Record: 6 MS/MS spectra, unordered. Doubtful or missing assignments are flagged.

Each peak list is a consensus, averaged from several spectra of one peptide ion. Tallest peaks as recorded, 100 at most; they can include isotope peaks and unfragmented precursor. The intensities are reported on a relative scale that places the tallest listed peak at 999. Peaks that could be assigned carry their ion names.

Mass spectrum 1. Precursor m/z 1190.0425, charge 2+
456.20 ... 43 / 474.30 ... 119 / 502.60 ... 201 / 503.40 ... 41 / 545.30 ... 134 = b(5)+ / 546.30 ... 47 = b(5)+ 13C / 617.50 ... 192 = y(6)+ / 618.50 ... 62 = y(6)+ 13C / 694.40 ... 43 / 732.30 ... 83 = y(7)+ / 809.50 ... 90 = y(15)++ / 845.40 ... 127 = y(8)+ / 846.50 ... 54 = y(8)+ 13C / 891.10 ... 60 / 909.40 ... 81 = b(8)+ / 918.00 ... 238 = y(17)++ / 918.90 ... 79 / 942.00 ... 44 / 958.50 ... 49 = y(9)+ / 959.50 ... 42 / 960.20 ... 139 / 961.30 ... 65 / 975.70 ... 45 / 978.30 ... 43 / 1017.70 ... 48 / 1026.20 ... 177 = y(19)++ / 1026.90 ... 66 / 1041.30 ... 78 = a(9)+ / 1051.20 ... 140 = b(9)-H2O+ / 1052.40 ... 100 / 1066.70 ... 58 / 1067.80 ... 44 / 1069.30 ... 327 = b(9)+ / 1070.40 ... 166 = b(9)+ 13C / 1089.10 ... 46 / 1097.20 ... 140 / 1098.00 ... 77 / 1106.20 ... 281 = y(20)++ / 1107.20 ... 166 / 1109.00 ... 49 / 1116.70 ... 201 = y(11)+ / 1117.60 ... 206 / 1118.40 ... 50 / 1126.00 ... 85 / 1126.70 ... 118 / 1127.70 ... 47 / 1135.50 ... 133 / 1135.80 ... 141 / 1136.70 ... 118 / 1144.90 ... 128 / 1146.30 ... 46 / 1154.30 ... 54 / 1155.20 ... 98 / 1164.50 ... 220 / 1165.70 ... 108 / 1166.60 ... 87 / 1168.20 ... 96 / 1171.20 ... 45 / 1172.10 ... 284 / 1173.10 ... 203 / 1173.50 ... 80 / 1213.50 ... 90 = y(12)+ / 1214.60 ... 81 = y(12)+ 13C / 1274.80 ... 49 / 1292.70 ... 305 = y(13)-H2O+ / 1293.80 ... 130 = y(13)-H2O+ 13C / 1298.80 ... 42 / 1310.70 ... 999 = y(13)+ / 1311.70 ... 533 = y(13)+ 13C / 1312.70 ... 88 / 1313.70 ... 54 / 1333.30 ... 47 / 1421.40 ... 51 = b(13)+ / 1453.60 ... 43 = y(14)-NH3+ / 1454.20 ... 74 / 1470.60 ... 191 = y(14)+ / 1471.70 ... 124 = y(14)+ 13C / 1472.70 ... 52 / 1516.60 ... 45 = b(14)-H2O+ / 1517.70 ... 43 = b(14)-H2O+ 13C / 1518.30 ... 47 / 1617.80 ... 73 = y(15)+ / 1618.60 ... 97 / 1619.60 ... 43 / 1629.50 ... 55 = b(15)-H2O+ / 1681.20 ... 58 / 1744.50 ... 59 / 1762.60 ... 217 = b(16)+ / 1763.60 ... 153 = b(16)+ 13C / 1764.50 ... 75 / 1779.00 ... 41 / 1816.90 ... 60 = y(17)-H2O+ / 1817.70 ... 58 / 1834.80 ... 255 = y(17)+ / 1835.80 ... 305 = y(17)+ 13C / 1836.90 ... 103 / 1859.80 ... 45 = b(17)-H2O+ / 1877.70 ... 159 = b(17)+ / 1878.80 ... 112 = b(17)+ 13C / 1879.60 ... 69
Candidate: APC(+57.02)TDGC(+57.02)FC(+57.02)PPGTILDDLGGKK
Estimated confidence: confident
Intensity explained: 56% | Taxon: Gallus gallus

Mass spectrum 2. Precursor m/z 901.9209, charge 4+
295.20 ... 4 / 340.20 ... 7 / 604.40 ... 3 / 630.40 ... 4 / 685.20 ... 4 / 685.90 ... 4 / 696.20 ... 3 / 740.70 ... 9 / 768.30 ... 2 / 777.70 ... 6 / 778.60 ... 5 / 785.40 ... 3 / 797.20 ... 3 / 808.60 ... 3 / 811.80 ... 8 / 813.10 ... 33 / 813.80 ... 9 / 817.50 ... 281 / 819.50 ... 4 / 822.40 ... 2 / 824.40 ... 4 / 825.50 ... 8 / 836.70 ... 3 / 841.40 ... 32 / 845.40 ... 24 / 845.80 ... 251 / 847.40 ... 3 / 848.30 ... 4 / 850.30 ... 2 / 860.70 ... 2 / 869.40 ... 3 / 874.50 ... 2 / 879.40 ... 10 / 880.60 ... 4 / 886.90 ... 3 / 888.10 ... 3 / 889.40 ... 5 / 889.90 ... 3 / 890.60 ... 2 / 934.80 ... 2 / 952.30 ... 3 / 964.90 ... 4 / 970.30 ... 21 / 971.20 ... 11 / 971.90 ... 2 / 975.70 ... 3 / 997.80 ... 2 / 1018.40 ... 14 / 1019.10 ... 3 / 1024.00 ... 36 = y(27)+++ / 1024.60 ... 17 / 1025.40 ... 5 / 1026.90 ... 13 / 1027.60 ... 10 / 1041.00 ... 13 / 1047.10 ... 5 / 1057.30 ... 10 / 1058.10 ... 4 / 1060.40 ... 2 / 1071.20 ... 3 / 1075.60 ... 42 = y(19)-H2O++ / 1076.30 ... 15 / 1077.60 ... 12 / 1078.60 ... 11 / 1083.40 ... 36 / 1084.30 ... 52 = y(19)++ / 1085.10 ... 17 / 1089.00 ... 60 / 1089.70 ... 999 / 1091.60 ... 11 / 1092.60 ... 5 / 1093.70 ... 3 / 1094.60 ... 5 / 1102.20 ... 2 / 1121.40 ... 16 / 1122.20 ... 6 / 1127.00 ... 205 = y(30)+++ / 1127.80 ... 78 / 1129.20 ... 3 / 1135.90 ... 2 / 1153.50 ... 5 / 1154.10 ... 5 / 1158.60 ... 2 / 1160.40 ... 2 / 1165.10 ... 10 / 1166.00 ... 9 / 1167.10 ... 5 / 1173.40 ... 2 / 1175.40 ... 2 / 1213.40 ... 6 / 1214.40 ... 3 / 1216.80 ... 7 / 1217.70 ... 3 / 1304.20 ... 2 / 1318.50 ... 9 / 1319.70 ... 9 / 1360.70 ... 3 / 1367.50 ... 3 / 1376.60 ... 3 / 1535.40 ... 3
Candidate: ILLPVC(+57.02)GTDGFTYDNEC(+57.02)GIC(+57.02)AHNAQHGTEVKK
Estimated confidence: possible

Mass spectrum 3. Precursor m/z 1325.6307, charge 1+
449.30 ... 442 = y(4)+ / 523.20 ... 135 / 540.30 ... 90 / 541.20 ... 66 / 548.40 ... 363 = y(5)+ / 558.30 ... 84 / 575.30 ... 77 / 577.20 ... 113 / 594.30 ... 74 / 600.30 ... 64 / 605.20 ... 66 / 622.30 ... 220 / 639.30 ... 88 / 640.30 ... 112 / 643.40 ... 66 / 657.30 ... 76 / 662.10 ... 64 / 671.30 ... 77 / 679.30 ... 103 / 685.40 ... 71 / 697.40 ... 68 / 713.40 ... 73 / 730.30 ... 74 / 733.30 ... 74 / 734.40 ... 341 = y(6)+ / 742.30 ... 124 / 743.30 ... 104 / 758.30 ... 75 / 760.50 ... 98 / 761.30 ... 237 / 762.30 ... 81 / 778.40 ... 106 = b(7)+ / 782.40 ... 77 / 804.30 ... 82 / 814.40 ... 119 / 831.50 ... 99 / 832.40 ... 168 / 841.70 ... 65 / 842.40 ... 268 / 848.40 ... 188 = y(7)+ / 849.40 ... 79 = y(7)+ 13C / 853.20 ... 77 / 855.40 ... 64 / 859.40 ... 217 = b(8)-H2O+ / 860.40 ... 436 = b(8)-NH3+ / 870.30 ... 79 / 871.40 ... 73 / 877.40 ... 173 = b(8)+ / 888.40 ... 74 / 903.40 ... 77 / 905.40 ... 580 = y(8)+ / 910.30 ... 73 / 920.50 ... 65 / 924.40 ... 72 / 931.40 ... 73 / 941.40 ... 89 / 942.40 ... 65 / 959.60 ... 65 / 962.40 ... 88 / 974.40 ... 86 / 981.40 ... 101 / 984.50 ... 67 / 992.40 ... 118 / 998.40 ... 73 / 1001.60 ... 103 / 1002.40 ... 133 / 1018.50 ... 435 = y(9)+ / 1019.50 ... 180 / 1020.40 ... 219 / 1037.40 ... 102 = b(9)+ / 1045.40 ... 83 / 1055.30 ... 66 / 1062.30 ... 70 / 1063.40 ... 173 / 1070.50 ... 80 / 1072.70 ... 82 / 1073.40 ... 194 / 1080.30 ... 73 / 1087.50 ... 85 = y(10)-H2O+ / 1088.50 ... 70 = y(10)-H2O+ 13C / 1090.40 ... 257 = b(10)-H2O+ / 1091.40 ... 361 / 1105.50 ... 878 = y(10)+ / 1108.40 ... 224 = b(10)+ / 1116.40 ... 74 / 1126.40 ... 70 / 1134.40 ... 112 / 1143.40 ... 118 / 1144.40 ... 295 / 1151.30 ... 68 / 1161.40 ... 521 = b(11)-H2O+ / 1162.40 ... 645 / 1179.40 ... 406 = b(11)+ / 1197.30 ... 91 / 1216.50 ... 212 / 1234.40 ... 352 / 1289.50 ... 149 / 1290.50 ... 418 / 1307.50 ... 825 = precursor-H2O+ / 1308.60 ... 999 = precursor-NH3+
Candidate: GYSLGNWVC(+57.02)AAK
Estimated confidence: confident
Intensity explained: 45% | Taxon: Gallus gallus

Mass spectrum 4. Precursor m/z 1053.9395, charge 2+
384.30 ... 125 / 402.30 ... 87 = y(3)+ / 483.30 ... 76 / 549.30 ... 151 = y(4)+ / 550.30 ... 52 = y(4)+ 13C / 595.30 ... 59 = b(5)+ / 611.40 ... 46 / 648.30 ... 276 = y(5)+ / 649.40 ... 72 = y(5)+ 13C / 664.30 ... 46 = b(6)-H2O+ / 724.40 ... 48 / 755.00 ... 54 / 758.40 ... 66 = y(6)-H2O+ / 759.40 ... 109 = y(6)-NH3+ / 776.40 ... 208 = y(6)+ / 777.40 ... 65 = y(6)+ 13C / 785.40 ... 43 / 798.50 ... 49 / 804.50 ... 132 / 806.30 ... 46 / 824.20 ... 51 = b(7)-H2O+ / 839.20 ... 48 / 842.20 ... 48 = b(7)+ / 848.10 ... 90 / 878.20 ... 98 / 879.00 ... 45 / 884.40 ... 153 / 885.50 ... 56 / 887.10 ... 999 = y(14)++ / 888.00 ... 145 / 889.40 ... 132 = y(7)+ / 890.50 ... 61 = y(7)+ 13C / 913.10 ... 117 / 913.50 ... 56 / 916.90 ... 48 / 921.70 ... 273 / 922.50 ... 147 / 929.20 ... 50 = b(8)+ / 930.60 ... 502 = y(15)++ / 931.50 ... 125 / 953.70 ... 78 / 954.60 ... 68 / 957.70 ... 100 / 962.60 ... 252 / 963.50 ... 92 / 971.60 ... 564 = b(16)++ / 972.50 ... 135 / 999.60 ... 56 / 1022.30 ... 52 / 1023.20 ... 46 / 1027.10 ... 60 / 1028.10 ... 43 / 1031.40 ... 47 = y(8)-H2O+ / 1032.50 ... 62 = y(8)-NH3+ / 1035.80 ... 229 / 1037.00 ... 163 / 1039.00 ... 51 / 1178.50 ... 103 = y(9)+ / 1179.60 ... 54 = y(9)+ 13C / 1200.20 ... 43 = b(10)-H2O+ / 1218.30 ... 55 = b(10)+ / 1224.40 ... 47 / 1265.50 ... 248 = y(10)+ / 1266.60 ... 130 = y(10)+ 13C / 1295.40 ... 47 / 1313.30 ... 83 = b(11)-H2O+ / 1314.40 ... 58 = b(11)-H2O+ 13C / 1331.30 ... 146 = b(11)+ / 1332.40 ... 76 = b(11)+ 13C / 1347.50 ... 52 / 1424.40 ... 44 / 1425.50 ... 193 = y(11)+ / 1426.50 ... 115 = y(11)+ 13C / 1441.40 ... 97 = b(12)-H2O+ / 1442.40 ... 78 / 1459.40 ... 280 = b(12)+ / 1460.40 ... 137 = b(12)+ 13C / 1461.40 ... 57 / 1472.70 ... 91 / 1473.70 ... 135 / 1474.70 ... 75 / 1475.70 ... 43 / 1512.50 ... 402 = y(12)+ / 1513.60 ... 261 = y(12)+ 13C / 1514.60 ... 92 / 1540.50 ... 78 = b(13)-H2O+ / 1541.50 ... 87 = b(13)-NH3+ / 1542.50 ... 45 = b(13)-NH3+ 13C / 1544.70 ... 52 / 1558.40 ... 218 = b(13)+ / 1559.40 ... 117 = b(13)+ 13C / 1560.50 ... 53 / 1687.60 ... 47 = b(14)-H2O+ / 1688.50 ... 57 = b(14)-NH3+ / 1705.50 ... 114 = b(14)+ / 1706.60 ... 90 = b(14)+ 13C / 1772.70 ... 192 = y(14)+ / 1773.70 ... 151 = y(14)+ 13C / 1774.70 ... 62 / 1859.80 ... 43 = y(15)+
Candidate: C(+57.02)SSPYSC(+57.02)SEC(+57.02)LQVFHVF
Estimated confidence: confident
Intensity explained: 63% | Taxon: Gallus gallus

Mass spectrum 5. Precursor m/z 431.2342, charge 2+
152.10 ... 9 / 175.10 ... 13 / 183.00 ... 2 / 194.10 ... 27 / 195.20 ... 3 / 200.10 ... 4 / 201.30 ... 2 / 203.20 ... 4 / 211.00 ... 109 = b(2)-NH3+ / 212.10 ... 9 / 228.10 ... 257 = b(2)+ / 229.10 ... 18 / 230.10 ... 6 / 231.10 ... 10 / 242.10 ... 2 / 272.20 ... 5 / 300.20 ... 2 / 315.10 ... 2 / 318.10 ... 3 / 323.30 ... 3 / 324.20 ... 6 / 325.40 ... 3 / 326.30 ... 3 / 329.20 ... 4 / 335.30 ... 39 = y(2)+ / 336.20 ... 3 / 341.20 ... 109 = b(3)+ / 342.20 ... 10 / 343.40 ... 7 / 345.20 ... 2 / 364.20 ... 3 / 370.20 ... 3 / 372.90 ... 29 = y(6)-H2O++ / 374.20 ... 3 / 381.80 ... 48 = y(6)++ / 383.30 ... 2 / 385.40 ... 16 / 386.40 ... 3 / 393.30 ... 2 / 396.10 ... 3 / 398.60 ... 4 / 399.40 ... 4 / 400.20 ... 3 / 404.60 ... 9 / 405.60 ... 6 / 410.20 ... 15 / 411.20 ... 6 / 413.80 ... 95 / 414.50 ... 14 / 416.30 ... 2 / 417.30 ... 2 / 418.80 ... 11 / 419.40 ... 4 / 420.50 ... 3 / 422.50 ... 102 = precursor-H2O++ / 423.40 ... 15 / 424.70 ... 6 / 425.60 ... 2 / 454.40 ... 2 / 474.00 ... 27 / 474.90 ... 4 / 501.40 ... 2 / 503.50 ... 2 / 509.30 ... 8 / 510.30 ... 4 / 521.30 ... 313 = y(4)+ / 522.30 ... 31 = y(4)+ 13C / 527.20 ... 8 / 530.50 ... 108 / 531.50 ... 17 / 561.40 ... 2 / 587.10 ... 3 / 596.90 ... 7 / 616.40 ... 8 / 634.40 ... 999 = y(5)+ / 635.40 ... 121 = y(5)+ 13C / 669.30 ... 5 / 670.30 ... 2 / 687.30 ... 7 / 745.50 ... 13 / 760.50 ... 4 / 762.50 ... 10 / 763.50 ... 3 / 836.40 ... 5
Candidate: VQLSVC(+57.02)R
Estimated confidence: confident
Intensity explained: 77% | Taxon: Gallus gallus

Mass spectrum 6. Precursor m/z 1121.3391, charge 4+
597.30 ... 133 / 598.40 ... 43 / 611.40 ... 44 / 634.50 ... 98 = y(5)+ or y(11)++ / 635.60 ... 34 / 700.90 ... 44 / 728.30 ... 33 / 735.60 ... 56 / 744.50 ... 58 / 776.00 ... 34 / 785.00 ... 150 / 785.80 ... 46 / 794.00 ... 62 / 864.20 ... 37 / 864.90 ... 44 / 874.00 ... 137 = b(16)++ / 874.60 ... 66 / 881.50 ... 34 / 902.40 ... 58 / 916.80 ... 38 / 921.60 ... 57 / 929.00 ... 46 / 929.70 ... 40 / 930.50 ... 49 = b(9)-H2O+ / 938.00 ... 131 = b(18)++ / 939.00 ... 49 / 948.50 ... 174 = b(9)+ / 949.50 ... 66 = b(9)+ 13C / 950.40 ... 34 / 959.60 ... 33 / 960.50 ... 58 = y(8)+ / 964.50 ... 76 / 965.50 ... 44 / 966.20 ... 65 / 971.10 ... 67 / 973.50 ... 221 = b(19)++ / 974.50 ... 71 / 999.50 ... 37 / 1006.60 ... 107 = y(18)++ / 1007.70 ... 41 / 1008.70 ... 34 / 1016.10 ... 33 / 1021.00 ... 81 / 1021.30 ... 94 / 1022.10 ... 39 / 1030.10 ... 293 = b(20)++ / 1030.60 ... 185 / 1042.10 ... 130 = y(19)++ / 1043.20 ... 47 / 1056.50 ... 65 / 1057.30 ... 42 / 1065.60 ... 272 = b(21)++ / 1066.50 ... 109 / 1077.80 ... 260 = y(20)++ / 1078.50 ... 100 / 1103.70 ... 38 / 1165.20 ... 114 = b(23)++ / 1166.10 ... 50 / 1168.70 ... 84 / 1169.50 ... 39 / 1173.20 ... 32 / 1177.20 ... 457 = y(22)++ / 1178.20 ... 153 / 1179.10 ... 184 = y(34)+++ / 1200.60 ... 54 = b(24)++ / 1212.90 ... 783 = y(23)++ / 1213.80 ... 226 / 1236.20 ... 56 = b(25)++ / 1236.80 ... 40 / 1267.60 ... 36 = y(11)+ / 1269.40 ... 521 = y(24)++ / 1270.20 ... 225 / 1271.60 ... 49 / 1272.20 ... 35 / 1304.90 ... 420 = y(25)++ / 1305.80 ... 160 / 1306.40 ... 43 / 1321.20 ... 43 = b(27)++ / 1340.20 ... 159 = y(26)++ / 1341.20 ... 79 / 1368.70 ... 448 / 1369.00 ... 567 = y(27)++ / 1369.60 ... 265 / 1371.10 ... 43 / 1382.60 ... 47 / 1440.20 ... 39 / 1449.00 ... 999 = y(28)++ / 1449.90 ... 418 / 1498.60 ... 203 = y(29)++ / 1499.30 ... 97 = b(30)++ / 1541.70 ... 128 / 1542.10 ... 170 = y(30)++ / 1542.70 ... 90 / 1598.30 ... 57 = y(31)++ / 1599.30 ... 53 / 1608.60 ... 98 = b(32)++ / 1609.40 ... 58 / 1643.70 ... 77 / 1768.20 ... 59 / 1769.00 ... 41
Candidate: HTVPMVLGLPLELSVC(+57.02)GAALAQAAAAVDIQMSPPLPDNFRPSK
Estimated confidence: confident
Intensity explained: 56%

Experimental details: The biological source of the sample is Gallus gallus. Fragmentation | CID. Fragment m/z values are accurate only to about 0.5.